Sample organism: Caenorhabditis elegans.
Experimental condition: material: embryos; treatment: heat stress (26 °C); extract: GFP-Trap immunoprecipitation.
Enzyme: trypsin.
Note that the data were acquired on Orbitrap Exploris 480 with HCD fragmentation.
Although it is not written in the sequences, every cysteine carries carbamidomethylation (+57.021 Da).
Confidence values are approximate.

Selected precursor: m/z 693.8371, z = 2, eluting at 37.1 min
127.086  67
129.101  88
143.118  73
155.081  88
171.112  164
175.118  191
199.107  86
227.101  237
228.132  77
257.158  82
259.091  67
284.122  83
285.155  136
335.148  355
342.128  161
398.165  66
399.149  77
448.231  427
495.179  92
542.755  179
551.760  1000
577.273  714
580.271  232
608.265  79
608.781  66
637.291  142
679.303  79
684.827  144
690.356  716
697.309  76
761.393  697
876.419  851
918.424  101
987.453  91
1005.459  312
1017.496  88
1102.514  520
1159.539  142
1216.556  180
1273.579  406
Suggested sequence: LGGGPEDALEICR
Assignment confidence: 0.99
Modifications: only the fixed ones
Calculated mass: 1385.6609 Da
Precursor mass error: -0.9 ppm
Intensity explained: 95%
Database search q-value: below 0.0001
Peak assignments:
127.086  67 GP-CO internal
129.101  88 ?
143.118  73 a2
155.081  88 GP internal
171.112  164 b2
175.118  191 y1
199.107  86 PE-CO internal
227.101  237 PE internal
228.132  77 b3
257.158  82 a4
259.091  67 ?
284.122  83 GPE internal
285.155  136 b4
335.148  355 y2
342.128  161 PED internal
398.165  66 ?
399.149  77 GPED internal
448.231  427 y3
495.179  92 ?
542.755  179 y9-H2O++
551.760  1000 y9++
577.273  714 y4
580.271  232 y10++
608.265  79 b7-H2O
608.781  66 y11++
637.291  142 y12++
679.303  79 b8-H2O
684.827  144 p-H2O++
690.356  716 y5
697.309  76 b8
761.393  697 y6
876.419  851 y7
918.424  101 ?
987.453  91 y8-H2O
1005.459  312 y8
1017.496  88 ?
1102.514  520 y9
1159.539  142 y10
1216.556  180 y11
1273.579  406 y12